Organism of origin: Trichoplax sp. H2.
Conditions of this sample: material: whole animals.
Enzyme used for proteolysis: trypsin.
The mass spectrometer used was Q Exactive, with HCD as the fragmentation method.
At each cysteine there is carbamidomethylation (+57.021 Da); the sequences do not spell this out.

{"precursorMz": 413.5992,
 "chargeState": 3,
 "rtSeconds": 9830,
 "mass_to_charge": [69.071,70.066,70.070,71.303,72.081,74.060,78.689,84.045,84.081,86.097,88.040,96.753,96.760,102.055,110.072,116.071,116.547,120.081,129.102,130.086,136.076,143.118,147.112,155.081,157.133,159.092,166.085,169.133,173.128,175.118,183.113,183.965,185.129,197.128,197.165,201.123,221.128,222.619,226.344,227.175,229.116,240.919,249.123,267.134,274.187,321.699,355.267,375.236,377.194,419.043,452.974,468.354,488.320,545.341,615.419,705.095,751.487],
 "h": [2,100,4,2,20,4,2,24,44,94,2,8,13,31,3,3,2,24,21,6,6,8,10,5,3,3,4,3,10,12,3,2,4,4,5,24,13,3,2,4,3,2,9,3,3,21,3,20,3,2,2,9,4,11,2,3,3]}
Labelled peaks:
imm(P): 70.066
imm(L/I): 86.097
imm(K-NH3): 84.081
imm(E): 102.055
imm(E-H2O): 84.045
internal TV: 201.123
y6++: 321.699
y3: 375.236
imm(V): 72.081
y1: 175.118
y5: 545.341
internal TV-CO: 173.128
b4: 468.354
internal PG: 155.081
imm(T): 74.060
internal LL: 227.175
y4: 488.320
b3: 355.267
y2: 274.187
b3-H2O++: 169.133
internal TV-H2O: 183.113
Peptide: KLLLEPGLTVR
Chance of being right: 99%
Elemental formula: C57H103N15O15
Theoretical neutral mass: 1237.7758 Da
Precursor error: -0.0 ppm
Intensity explained: 70%
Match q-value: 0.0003
From protein: Uncharacterized protein (TRIADDRAFT_64094, B3S197)
Measured neutral mass: 1237.776 Da
Order not fixed by the main ion series: K1-L3